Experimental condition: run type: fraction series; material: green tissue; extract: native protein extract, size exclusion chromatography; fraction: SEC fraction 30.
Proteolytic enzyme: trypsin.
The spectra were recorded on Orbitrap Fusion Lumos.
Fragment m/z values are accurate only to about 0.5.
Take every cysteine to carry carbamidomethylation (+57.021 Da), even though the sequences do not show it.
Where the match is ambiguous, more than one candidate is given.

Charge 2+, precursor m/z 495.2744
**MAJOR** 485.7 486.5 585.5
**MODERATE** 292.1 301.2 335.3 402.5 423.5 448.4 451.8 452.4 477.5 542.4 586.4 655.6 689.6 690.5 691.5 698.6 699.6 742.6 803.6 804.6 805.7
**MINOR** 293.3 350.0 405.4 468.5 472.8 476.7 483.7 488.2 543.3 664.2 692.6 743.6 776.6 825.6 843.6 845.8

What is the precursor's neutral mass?
988.534 Da, from (m/z − 1.00728) × 2.

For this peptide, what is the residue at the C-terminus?
Lysine, written K.

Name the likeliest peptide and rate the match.
SGFIHLSTK
Reliability: 0.99
Other contenders: nothing close

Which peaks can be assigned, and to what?
y3: 335.3
y4: 448.4
y5: 585.5
y6: 698.6
y6^2: 350.0
y7^2: 423.5
b3: 292.1
b4: 405.4
b5: 542.4
b6: 655.6
b7: 742.6
b8: 843.6
b8-18: 825.6
precursor-18^2: 486.5
y5+i: 586.4
y6+i: 699.6